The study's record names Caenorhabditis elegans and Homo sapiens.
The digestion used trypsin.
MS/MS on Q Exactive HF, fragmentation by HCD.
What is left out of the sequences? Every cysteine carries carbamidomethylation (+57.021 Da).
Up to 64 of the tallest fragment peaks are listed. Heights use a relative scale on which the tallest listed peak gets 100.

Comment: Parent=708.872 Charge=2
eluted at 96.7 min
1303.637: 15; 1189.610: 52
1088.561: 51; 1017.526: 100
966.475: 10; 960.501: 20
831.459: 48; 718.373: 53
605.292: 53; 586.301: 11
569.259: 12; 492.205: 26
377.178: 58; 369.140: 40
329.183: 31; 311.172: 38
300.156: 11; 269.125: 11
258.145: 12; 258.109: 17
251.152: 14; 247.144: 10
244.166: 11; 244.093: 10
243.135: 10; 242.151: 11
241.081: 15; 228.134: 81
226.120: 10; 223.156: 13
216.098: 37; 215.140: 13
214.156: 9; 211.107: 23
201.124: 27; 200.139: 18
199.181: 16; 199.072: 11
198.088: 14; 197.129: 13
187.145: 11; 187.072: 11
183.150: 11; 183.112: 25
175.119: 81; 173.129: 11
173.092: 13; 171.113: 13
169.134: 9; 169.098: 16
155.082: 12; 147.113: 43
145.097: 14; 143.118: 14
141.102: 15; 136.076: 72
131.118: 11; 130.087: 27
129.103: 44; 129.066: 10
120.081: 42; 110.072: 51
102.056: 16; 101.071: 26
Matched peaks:
175.119: y1 +R
377.178: y3 +SD
492.205: y4 +D
605.292: y5 +I
718.373: y6 +I
831.459: y7 +L
960.501: y8 +E
1017.526: y9 +G
1088.561: y10 +A
1189.610: y11 +T
228.134: b2 +IN
329.183: b3 +T
586.301: y11-H2O++
211.107: b2-NH3
311.172: b3-H2O
569.259: b6-NH3
200.139: a2
101.071: internal AG-CO
129.066: internal AG
145.097: internal TA-CO
155.082: internal TA-H2O
173.092: internal TA
187.072: internal GE
198.088: internal NT-H2O
215.140: internal EL-CO
216.098: internal NT
243.135: internal EL
258.109: internal AGE
300.156: internal GEL
102.056: imm(E)
Likeliest peptide: INTAGELIIDSDR
Confidence in the match: almost certain
Mods: none; Molecular formula: C59H101N17O23; Monoisotopic mass: 1415.7256 Da; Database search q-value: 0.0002; Taxon: Caenorhabditis elegans; Neutral mass: 1415.729 Da; Order not shown by the fragments: I1-N2, S11-D12